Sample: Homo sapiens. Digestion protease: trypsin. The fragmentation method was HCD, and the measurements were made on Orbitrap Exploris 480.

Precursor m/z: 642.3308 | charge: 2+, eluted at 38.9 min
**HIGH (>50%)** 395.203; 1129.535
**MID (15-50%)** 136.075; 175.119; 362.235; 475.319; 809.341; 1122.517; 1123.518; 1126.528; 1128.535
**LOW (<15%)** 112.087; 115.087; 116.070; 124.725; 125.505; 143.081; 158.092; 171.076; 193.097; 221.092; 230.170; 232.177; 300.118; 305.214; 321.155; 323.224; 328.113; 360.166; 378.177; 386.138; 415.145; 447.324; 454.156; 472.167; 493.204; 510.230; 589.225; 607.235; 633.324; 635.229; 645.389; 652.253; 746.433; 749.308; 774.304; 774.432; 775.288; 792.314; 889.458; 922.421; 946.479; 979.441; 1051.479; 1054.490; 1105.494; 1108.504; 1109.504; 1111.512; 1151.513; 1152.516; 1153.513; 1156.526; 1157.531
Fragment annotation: y1 at 175.119, y3 at 395.203, y4 at 510.230, y7 at 809.341, y8 at 922.421, b1 at 362.235, b2 at 475.319, b4 at 645.389, b5 at 774.432, b6 at 889.458, b7 at 946.479, y1-NH3 at 158.092, y2-NH3 at 321.155, y3-NH3 at 378.177, y4-NH3 at 493.204, y7-NH3 at 792.314, a2 at 447.324, a5 at 746.433, precursor-H2O(2+) at 633.324, P[+15.9949]G-CO internal at 143.081, P[+15.9949]G internal at 171.076, GY-CO internal at 193.097, GY internal at 221.092, P[+15.9949]GE internal at 300.118, P[+15.9949]GED internal at 415.145, P[+15.9949]GEDG internal at 472.167, P[+15.9949]GEDGY internal at 635.229, imm R-NH3 at 112.087, imm Y at 136.075, intact tag at 305.214
Interpretation: [+304.2071]-GIP[+15.9949]GEDGYR
How sure: moderate
Measured neutral mass: 1282.647 Da